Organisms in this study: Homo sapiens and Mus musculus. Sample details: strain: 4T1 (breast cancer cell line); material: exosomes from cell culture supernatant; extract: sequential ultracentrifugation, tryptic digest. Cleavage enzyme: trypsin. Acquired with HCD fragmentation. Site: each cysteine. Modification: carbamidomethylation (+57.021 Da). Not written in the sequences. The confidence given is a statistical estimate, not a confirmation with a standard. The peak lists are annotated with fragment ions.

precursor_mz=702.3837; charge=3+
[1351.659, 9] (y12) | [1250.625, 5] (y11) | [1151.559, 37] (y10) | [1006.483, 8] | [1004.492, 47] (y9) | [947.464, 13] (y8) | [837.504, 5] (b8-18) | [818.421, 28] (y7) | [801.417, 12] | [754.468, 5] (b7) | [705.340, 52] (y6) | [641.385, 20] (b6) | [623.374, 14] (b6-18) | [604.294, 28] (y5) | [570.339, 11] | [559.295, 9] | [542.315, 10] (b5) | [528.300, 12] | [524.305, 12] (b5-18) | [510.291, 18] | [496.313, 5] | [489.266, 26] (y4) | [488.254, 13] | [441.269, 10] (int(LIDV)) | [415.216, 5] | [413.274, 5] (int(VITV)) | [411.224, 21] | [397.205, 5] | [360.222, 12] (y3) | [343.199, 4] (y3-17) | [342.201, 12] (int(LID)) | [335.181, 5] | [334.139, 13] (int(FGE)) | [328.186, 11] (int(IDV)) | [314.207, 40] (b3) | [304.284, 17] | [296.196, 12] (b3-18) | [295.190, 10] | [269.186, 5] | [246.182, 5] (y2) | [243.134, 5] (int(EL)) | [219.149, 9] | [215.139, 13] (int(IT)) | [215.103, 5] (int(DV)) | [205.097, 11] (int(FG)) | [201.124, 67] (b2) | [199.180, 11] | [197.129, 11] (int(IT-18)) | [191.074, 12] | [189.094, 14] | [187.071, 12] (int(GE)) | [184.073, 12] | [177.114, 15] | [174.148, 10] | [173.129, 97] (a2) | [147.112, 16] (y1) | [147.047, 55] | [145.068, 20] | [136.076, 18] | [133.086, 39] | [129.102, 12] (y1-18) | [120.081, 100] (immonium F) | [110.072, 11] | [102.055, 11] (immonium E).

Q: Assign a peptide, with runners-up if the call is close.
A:
1. SLLIDVITVFGELTDENVK, 99%

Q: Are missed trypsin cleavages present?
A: Missed cleavages: none.

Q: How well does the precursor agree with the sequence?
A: Theoretical m/z 702.3841; mass error -0.5 ppm.